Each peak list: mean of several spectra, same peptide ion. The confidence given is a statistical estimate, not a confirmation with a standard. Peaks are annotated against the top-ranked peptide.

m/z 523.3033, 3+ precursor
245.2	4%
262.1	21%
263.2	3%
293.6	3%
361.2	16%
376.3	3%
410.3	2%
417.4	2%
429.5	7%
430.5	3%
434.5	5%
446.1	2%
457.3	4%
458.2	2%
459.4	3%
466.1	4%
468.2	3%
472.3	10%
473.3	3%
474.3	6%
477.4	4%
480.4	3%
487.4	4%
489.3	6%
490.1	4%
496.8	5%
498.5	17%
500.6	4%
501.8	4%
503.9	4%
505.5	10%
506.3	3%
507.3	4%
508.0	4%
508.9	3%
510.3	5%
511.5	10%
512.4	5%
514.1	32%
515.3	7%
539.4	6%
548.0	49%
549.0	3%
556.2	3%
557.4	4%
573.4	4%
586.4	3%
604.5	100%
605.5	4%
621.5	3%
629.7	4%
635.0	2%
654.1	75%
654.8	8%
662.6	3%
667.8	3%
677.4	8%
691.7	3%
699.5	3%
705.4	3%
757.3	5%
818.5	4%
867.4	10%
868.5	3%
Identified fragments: 262.1: b2 | 361.2: b3 | 457.3: b4-NH3 | 472.3: y4 | 473.3: y4 iso1 | 474.3: b4 | 498.5: y9++ | 548.0: y10++ | 573.4: b5 | 586.4: y5 | 604.5: y11++ | 654.1: y12++ | 867.4: y8 | 868.5: y8 iso1
Proposed sequence: FNVIVKPALNPAER
Confidence in the match: high
Could also be: none
PTMs: none
Formula: C72H118N20O19
Monoisotopic mass: 1566.8882 Da
Cleavages seen: 7 of 13

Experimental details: The sample was obtained from Schizosaccharomyces pombe. How were the ions fragmented? By CID. Fragment tolerance: 0.5 m/z.